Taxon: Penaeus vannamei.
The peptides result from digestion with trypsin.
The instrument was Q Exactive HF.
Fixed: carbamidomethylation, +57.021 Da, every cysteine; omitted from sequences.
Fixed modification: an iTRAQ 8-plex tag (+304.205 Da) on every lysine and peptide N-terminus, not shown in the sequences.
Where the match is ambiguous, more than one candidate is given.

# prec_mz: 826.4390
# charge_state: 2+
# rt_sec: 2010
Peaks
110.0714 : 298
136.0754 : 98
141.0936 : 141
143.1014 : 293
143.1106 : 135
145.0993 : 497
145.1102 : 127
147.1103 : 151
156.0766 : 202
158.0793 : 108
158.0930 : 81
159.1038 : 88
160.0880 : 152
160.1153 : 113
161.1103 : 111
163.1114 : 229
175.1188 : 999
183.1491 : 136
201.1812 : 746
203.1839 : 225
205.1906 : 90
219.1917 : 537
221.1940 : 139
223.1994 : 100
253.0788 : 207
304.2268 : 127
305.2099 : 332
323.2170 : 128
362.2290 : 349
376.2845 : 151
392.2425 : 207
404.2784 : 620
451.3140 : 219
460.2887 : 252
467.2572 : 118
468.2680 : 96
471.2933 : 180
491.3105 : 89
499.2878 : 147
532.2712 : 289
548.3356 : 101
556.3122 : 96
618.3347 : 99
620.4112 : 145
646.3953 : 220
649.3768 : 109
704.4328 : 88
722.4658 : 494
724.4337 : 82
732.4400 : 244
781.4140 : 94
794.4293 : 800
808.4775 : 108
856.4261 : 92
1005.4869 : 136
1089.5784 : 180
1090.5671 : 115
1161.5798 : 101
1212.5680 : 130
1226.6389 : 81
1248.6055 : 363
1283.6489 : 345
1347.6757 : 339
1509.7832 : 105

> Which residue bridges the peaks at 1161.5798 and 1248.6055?
Taking the difference yields 87.0257, in agreement with serine (S), residue mass 87.0320.

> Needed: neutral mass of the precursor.
1650.863 Da, from (m/z − 1.00728) × 2.

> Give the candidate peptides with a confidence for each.
VSGVGVTTDEIDR
Match probability: 0.99

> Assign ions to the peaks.
158.0930 is y1-NH3 | 175.1188 is y1 | 305.2099 is cleaved tag | 376.2845 is a1 | 404.2784 is b1 | 491.3105 is b2 | 532.2712 is y4 | 548.3356 is b3 | 704.4328 is b5 | 1005.4869 is y9 | 1161.5798 is y11 | 1248.6055 is y12

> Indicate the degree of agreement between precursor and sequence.
Since the calculated m/z is 826.4438, the error works out to -5.9 ppm.